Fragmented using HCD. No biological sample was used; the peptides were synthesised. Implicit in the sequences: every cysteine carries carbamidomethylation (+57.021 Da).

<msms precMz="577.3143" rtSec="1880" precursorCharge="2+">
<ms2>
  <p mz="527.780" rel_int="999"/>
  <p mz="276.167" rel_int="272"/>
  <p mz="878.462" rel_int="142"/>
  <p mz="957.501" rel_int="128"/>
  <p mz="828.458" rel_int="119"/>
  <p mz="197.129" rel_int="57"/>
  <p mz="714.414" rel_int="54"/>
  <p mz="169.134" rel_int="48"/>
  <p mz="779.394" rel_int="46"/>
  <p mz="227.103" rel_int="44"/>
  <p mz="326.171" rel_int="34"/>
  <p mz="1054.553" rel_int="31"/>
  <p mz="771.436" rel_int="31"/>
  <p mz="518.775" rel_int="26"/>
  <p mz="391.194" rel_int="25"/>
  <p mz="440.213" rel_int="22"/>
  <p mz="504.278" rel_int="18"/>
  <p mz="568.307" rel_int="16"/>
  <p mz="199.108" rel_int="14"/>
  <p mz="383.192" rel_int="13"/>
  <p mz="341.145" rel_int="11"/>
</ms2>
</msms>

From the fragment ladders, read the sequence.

The precursor sits at m/z 577.3143 with charge 2+, so the neutral mass is 1152.614 Da.

Start at 19.018 (water plus a proton) and follow the y series from the C-terminus:
y2 276.167: +257.149 = tentatively E + K, or R + T, order unknown
y3 391.194: +115.027 = D
y4 504.278: +113.084 = L/I
y6 714.414: +210.136 = tentatively L/I + P, order unknown
y7 771.436: +57.022 = G
y8 828.458: +57.022 = G
y9 957.501: +129.043 = E
y10 1054.553: +97.052 = P
Delta (MH+ - last y): 99.07 = V

b series read N-terminus first; origin at a proton (1.007):
b2 197.129: +196.122 = tentatively P + V, order unknown
b3 326.171: +129.042 = E
b4 383.192: +57.021 = G
b5 440.213: +57.021 = G
b 878.462: +438.249 = residues not identified by this step
From the final b ion to the full peptide (MH+, water subtracted): 257.15 = tentatively E + K, or R + T, order unknown

Result: VPEGG{210.136}LD{257.149}, incomplete where a mass is shown. L = Leu or Ile.

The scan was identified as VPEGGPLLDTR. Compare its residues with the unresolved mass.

Gap 210.136 -> PL (210.137)
Gap 257.149 -> TR (257.149)
Total: 1152.614 Da calculated, 1152.614 Da from the precursor.

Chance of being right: 99%
Assignments: [(169.134, "a2"), (197.129, "b2"), (199.108, "internal PE-CO"), (227.103, "internal PE"), (276.167, "y2"), (326.171, "b3"), (341.145, "internal PEGG"), (383.192, "b4"), (391.194, "y3"), (440.213, "b5"), (504.278, "y4"), (518.775, "y10-H2O^2+"), (527.780, "y10^2+"), (568.307, "prec-H2O^2+"), (714.414, "y6"), (771.436, "y7"), (828.458, "y8"), (878.462, "b9"), (957.501, "y9"), (1054.553, "y10")]